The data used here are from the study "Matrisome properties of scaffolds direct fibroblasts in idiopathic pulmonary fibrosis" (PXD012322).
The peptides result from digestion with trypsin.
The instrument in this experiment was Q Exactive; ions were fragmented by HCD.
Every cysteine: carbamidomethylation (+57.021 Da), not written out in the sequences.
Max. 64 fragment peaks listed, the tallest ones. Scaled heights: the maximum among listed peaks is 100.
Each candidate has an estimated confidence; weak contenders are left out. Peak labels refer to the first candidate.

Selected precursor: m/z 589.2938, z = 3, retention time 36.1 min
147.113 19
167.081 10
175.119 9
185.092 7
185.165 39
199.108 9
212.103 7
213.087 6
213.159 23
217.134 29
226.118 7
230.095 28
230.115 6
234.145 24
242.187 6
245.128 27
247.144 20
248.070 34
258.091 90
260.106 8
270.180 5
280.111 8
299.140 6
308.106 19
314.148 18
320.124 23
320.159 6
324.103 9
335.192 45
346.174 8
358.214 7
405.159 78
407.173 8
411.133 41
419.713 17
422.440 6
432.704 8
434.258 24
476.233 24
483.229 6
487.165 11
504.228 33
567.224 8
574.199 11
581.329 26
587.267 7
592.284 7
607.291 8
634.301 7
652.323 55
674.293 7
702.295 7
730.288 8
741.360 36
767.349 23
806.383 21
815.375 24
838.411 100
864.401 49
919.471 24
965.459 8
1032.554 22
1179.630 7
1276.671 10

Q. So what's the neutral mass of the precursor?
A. Using (m/z − 1.00728) × 3, the mass is 1764.860 Da.

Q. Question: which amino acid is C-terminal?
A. K, that is, lysine.

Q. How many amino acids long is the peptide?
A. 14 residues in total.

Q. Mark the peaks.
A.
  147.113 y1
  234.145 y2
  335.192 y3
  434.258 y4
  581.329 y5
  741.360 y6
  838.411 y7
  419.713 y7^2
  242.187 b2
  245.128 b4^2
  815.375 b6
  634.301 b5-H2O
  405.159 PCF internal
  407.173 CFV internal
  411.133 SCY internal
  487.165 CYY internal
  504.228 PCFV internal
  574.199 SCYY internal

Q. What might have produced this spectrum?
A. IKSCYYLPCFVTSK (prob. 0.99)